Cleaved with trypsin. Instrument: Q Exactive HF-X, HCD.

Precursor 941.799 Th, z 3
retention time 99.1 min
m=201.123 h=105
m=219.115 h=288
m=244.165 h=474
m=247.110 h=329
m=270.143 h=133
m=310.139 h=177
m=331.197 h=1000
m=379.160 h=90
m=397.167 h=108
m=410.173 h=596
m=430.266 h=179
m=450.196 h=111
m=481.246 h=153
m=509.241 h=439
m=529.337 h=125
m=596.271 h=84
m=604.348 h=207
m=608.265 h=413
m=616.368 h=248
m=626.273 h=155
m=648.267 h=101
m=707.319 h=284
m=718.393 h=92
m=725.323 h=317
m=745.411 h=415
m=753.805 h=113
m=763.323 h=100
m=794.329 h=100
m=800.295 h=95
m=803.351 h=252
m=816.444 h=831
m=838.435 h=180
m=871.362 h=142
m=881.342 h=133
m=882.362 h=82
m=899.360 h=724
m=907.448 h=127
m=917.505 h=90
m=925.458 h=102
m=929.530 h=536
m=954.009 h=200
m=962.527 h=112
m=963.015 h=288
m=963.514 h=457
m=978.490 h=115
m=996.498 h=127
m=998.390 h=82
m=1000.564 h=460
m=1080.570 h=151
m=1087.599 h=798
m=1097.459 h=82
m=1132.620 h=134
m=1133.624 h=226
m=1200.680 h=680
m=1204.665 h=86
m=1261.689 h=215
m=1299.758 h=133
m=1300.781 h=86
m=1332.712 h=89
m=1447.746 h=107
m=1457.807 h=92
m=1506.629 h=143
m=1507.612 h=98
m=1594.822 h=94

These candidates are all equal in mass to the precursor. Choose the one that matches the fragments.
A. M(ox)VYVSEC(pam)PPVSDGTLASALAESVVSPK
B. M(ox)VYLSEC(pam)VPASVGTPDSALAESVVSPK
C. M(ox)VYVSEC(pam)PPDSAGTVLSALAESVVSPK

C - M(ox)VYVSEC(pam)PPDSAGTVLSALAESVVSPK. Totals of matched b and y ions: 17 for A, 12 for B and 20 for C.

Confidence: fairly high
Peak annotations: 331.197 y(3), 816.444 y(8), 1087.599 y(11), 899.360 b(7), 1200.680 y(12), 410.173 b(3), 929.530 y(9), 244.165 y(2), 1000.564 y(10), 963.514 y(20)^2+ iso1, 509.241 b(4), 745.411 y(7), 247.110 b(2), 725.323 b(6), 963.015 y(20)^2+, 219.115 a(2), 616.368 y(6), 954.009 y(20)-H2O^2+, 430.266 y(4), 310.139 int. PPD, 481.246 a(4), 1506.629 b(14)-H2O, 871.362 a(7), 1299.758 y(13), 881.342 b(7)-H2O, 529.337 y(5), 201.123 int. TV, 1457.807 y(15), 596.271 b(5)